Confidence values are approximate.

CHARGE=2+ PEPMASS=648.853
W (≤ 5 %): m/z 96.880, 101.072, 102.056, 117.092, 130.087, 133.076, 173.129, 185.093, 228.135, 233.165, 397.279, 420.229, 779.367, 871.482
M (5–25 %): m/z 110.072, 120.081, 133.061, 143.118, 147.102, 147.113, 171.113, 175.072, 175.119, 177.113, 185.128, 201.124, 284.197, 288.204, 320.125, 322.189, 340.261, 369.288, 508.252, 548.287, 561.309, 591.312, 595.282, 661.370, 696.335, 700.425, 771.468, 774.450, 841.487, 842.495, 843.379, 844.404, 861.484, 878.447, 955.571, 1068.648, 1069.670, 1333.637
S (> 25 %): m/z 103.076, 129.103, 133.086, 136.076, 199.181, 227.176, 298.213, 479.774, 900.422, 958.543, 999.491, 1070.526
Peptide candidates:
1. LLAVGFTSGEFR, 99%
Mods: none | Monoisotopic mass: 1295.6874 Da | Share of listed intensity explained: 50% | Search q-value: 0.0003 | Source protein: Periodic tryptophan protein 2 (PWP2, P25635) | Location: 274-285 | Protein's organism: Saccharomyces cerevisiae | Precursor neutral mass: 1295.691 Da
Assigned peaks: b2 at 227.176, y8 at 900.422, a2 at 199.181, b3 at 298.213, y10 at 1070.526, y9 at 999.491, imm(F) at 120.081, y6 at 696.335, internal-AV-CO at 143.118, y5 at 595.282, y2 at 322.189, a4 at 369.288, y1 at 175.119, y4 at 508.252, internal-LAV at 284.197, internal-AV at 171.113, internal-LA at 185.128, b4 at 397.279, internal-AVG at 228.135, imm(E) at 102.056

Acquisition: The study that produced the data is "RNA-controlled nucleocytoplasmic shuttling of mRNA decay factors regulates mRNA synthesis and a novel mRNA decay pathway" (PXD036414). The origin of the sample is Saccharomyces cerevisiae. The study asks how nucleocytoplasmic shuttling of the yeast mRNA decay factor Xrn1, imported by the karyopherin Kap120 through two nuclear localization sequences, controls mRNA synthesis and decay. Proteomics runs profile the interactome of FLAG-tagged Xrn1 purified from yeast. Recorded for this sample: treatment: anti-FLAG pull-down (bait Xrn1-FLAG); extract: SDS-PAGE in-gel tryptic digest. Digestion protease: trypsin. Instrument: Q Exactive; fragmentation: HCD.